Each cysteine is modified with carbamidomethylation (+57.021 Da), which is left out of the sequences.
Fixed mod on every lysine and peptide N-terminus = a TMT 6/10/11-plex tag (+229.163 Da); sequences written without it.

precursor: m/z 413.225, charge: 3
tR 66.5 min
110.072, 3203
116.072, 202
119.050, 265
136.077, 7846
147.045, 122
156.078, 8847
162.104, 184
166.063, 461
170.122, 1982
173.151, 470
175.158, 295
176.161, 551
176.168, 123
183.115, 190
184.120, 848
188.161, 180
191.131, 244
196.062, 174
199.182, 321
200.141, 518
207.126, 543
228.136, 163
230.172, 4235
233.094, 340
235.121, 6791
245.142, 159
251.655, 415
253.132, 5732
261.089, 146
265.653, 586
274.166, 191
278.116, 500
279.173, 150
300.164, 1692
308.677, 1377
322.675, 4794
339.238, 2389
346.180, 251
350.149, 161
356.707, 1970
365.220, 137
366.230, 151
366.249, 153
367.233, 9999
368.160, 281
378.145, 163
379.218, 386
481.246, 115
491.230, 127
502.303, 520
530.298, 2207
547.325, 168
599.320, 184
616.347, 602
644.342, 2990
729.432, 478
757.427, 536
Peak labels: y1 (156.078), y2 (253.132), y3 (368.160), y4 (481.246), b1 (367.233), b1²⁺ (184.120), b2 (530.298), b2²⁺ (265.653), b3 (644.342), b3²⁺ (322.675), b4 (757.427), b4²⁺ (379.218), y2-H2O (235.121), y3-H2O (350.149), y6-NH3²⁺ (346.180), a1 (339.238), a2 (502.303), a3 (616.347), a4 (729.432), internal-NL-CO (200.141), internal-NL (228.136), internal-YN (278.116), imm(H) (110.072), imm(Y) (136.077), cleaved tag (230.172)
Ranked matches:
#1 HYNLIDPH, 0.99
Modified residues: only the fixed ones
Chemical formula: C54[13C]4H85N14[15N]O15
Theoretical neutral mass: 1236.6454 Da
Share of listed intensity explained: 82%
Backbone bonds with an ion: 7 of 7
Precursor neutral mass: 1236.653 Da
Peptide ends: one end was not made by the enzyme
Order not shown by the fragments: none

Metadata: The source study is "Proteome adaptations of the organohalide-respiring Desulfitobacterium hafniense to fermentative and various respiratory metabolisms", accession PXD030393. The biological source of the sample is Desulfitobacterium hafniense DCB-2. Sample conditions: strain: DCB-2; material: cells; extract: OFF-Gel peptide fraction; fraction: 08. The protease here was trypsin. Mass spectrometer: Orbitrap Fusion Lumos. Fragmentation method: HCD.